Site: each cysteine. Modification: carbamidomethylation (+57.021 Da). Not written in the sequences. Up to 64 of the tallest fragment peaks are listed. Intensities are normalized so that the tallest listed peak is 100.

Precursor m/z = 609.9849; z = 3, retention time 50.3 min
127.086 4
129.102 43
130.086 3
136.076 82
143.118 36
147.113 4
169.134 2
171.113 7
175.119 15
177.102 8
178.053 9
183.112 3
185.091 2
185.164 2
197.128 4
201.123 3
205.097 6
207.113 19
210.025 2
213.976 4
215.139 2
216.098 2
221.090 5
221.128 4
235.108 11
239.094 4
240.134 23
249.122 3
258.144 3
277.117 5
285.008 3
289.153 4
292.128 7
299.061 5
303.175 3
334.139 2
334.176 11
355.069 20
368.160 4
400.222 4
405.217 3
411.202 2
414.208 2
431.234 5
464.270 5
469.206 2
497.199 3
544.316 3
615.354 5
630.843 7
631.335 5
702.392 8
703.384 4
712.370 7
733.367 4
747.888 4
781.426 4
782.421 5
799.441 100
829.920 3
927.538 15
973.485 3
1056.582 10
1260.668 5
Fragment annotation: nothing assigned
Rank 1: not identified
Observed mass: 1826.933 Da

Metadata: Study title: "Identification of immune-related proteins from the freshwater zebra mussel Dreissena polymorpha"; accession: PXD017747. The origin of the sample is Dreissena polymorpha. The protein sample was treated with trypsin for digestion. Mass spectrometer: Q Exactive HF.